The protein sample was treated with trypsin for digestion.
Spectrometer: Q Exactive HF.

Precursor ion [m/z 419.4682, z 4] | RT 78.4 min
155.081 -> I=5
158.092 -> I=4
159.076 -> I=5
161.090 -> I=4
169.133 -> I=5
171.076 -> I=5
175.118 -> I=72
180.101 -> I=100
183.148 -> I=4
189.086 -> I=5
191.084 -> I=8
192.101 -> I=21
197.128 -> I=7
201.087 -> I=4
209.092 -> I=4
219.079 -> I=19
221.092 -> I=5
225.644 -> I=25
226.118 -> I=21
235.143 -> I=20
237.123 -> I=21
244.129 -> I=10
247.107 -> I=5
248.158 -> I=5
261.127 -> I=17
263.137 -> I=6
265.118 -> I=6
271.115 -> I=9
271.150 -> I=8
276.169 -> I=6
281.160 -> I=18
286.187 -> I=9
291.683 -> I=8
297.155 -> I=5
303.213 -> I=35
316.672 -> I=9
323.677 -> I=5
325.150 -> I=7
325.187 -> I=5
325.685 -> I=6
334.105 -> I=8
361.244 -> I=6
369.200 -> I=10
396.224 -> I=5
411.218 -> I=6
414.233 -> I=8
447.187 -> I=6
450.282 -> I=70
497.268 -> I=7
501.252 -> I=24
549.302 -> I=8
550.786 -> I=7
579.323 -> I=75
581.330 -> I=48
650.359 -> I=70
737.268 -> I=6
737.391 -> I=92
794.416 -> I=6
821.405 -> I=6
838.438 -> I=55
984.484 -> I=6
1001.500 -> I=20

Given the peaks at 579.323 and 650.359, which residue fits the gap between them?
Peak-to-peak difference 71.036; matches alanine (A), residue mass 71.037.

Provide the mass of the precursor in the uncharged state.
Mass (neutral) 1673.844 Da, computed as (m/z − 1.00728) × 4.

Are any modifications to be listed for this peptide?
Yes. To be listed: oxidation on M2.

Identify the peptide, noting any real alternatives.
{"IM[+15.9949]ADKVYTSAEFKR": "99%"}

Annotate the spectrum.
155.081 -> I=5 ?
158.092 -> I=4 y1-NH3
159.076 -> I=5 int. SA
161.090 -> I=4 int. TS-CO
169.133 -> I=5 ?
171.076 -> I=5 int. TS-H2O
175.118 -> I=72 y1
180.101 -> I=100 ?
183.148 -> I=4 ?
189.086 -> I=5 int. TS
191.084 -> I=8 int. M[+15.9949]A-CO
192.101 -> I=21 ?
197.128 -> I=7 b2-CH4SO
201.087 -> I=4 int. AE
209.092 -> I=4 ?
219.079 -> I=19 int. M[+15.9949]A
221.092 -> I=5 ?
225.644 -> I=25 y3++
226.118 -> I=21 ?
235.143 -> I=20 int. VY-CO
237.123 -> I=21 int. YT-CO
244.129 -> I=10 int. DK
247.107 -> I=5 int. YT-H2O
248.158 -> I=5 ?
261.127 -> I=17 b2
263.137 -> I=6 int. VY
265.118 -> I=6 int. YT
271.115 -> I=9 ?
271.150 -> I=8 ?
276.169 -> I=6 int. FK
281.160 -> I=18 y4-H2O++
286.187 -> I=9 y2-NH3
291.683 -> I=8 ?
297.155 -> I=5 ?
303.213 -> I=35 y2
316.672 -> I=9 ?
323.677 -> I=5 ?
325.150 -> I=7 ?
325.187 -> I=5 ?
325.685 -> I=6 y5++
334.105 -> I=8 int. M[+15.9949]AD
361.244 -> I=6 ?
369.200 -> I=10 y6++
396.224 -> I=5 ?
411.218 -> I=6 ?
414.233 -> I=8 int. ADKV
447.187 -> I=6 b4
450.282 -> I=70 y3
497.268 -> I=7 ?
501.252 -> I=24 y8++
549.302 -> I=8 ?
550.786 -> I=7 y9++
579.323 -> I=75 y4
581.330 -> I=48 ?
650.359 -> I=70 y5
737.268 -> I=6 ?
737.391 -> I=92 y6
794.416 -> I=6 ?
821.405 -> I=6 y7-NH3
838.438 -> I=55 y7
984.484 -> I=6 ?
1001.500 -> I=20 y8

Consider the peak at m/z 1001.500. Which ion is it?
It is y8 at m/z 1001.500: the last 8 residues (YTSAEFKR), charge 1+.